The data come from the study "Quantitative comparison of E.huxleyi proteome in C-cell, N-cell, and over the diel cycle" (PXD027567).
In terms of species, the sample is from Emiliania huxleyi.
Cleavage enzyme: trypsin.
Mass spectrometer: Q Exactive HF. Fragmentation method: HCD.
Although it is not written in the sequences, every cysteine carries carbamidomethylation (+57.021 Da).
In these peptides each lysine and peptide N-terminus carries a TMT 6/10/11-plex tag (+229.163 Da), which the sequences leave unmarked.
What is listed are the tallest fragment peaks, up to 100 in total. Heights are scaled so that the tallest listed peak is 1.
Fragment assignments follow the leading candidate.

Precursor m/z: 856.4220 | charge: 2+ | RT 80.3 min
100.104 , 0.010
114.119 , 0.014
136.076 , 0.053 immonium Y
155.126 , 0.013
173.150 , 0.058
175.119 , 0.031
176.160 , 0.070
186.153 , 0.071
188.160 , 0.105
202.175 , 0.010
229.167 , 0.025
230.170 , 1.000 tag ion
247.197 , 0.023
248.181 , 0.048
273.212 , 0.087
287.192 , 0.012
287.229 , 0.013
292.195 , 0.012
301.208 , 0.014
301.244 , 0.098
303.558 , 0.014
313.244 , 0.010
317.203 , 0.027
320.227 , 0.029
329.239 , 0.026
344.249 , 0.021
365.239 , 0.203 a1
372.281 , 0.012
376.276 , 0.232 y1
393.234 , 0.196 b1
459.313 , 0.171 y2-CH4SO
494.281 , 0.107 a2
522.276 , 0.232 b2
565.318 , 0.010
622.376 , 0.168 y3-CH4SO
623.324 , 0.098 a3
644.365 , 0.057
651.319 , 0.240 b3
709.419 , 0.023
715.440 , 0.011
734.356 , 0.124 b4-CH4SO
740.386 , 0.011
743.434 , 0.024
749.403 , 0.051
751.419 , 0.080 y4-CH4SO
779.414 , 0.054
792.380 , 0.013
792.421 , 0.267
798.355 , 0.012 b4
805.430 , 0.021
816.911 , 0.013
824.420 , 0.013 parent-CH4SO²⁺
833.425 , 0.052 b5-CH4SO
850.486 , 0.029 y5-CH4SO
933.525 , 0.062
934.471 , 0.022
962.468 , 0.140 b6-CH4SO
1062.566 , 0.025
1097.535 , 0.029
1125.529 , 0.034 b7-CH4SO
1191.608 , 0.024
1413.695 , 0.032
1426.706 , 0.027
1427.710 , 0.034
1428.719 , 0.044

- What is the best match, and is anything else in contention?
  YEEM(ox)VEYM(ox)K
Match probability: 0.95

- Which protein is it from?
  14-3-3 domain-containing protein (EHUX00137_LOCUS32441, A0A7S3T587), residues 56 to 64; the same sequence is also encoded elsewhere (other genes: 4).

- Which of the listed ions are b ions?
  b1, b2, b3 and b4.

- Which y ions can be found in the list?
  y1.